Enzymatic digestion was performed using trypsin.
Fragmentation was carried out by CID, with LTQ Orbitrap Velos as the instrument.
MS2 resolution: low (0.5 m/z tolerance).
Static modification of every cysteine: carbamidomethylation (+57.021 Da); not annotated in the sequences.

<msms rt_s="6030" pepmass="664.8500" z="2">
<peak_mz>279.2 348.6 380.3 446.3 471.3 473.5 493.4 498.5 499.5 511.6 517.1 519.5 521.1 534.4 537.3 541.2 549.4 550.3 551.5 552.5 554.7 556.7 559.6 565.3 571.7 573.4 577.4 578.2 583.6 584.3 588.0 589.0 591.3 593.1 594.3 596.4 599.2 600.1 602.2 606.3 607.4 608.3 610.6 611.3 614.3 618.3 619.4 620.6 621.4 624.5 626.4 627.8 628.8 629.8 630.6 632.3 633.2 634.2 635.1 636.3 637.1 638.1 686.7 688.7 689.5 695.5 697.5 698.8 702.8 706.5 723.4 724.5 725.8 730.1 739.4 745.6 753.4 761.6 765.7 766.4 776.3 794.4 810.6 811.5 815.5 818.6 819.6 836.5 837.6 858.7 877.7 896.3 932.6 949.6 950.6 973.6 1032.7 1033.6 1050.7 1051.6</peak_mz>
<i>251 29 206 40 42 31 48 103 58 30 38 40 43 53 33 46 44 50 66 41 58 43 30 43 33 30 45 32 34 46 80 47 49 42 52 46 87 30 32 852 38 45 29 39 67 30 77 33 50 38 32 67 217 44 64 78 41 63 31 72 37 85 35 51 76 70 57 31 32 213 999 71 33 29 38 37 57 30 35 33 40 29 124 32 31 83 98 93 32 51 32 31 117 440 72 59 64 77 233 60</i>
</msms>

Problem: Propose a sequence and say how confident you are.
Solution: INQYGFIITPY (prob. 99%)

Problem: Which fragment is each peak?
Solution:
723.4  b6
606.3  y5
949.6  b8
279.2  y2
1050.7  b9
706.5  b6-NH3
380.3  y3
810.6  y7
932.6  b8-NH3
819.6  b7-NH3
836.5  b7
818.6  b7-H2O
1033.6  b9-NH3
950.6  b8 13C
724.5  b6 13C
1032.7  b9-H2O
1051.6  b9 13C
973.6  y8
493.4  y4
607.4  y5 13C
811.5  y7 13C
837.6  b7 13C